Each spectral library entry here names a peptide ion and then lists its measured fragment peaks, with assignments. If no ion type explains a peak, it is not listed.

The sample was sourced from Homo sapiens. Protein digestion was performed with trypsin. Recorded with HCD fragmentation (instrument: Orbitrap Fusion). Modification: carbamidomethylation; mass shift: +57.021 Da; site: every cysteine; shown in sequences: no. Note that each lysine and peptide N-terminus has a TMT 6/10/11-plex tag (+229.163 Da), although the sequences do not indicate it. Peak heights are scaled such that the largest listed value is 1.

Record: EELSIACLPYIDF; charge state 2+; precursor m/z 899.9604
133.043(0.129) (imm(C(cam)))
136.076(0.062) (imm(Y))
166.086(0.058) (y1)
201.124(0.049) (internal LS)
211.144(0.038) (internal LP)
229.118(0.125) (internal ID)
230.170(0.086) (whole tag)
232.075(0.031) (internal AC)
233.128(0.570) (internal PY-CO)
249.160(0.055) (internal YI-CO)
261.123(0.699) (internal PY)
277.154(0.032) (internal YI)
281.113(0.108) (y2)
359.213(0.051) (b1)
374.207(0.172) (internal LPY)
392.183(0.041) (internal YID)
394.197(0.044) (y3)
488.256(0.106) (b2)
489.234(0.307) (internal PYID)
573.348(0.025) (a3)
601.340(0.178) (b3)
654.314(0.185) (y5)
660.377(0.028) (a4)
670.362(0.178) (b4-H2O)
688.372(0.575) (b4)
773.461(0.093) (a5)
783.446(0.146) (b5-H2O)
801.456(0.500) (b5)
872.493(0.741) (b6)
1004.529(0.250) (a7)
1014.509(0.025) (b7-H2O)
1015.505(0.026) (b7-H2O 13C)
1032.524(1.000) (b7)
1117.614(0.122) (a8)
1145.608(0.592) (b8)
1405.727(0.048) (b10)
Confidence: 99%